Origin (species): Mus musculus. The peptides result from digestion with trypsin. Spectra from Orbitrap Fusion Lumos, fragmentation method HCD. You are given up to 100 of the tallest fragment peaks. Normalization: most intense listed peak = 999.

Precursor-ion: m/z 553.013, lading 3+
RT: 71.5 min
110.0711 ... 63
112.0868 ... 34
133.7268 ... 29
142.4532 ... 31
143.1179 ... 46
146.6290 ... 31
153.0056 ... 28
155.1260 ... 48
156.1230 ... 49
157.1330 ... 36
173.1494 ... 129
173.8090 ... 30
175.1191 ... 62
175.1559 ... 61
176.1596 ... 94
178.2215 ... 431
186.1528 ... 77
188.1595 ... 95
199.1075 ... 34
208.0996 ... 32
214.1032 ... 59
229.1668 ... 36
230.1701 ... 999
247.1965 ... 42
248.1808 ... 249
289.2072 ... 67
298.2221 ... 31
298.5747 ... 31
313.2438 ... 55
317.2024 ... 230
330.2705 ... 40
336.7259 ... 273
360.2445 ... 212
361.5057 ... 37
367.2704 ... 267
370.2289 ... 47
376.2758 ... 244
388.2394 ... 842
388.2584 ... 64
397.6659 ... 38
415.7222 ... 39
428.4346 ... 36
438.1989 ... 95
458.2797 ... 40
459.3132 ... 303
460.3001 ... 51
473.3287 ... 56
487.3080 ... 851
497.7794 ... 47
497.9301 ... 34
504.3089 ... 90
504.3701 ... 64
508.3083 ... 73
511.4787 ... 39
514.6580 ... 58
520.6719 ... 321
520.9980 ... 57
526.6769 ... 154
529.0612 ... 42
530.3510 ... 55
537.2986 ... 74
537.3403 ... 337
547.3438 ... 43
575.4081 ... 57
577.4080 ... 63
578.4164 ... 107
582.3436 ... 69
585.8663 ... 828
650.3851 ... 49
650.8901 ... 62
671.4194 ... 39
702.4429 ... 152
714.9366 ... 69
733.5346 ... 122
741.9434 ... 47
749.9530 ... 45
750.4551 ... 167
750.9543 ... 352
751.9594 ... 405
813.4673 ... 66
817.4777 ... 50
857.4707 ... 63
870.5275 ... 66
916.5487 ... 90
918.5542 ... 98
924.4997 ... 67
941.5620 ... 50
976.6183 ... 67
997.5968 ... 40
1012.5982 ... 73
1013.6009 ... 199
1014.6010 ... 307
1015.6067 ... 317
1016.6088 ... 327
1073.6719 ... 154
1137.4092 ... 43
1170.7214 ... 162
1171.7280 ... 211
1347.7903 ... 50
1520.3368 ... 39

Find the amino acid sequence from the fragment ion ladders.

With a charge of 3+, the precursor at m/z 553.013 amounts to 1656.017 Da as a neutral molecule.

y series (read from the C-terminus; start 19.018, water plus a proton):
y1 376.2758: +357.2580 = K(+229.16)
y2 733.5346: +357.2588 = K(+229.16)
y ion 976.6183: +243.0837 = a gap that may be D + Q, or E + N, or G + W (this step gives no order)
y ion 1073.6719: +97.0536 = P
y ion 1170.7214: +97.0495 = P
Delta (MH+ - last y): 486.30 = a gap that may be R + T, after taking off the terminal +229.16 (this step gives no order)

b ions, from the N-terminus, starting at a proton (1.007):
b1 317.2024: +316.1951 = S with the terminal +229.16
b2 388.2394: +71.0370 = A
b3 487.3080: +99.0686 = V
b ion 924.4997: +437.1917 = an unread stretch
Whole peptide (MH+, less water) minus the last b ion: 714.51 = tentatively K(+229.16) + K(+229.16)

Partial sequence: (tmt)-SAVPP(243.0837 Da)K(tmt)K(tmt).

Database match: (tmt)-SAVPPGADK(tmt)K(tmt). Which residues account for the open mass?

- GAD: calculated 243.086, observed 243.0837
Peptide mass: 1656.018 Da (calculated).

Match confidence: firm
Fragment annotation: 230.1701 tag ion, 289.2072 a1, 317.2024 b1, 360.2445 a2, 367.2704 y2 2+, 370.2289 b2-H2O, 376.2758 y1, 388.2394 b2, 438.1989 int PPGAD, 459.3132 a3, 460.3001 y4 2+, 487.3080 b3, 537.3403 y6 2+, 547.3438 p-NH3 3+, 585.8663 y7 2+, 733.5346 y2, 924.4997 b8, 976.6183 y5, 1073.6719 y6, 1170.7214 y7, 1171.7280 y7 isotope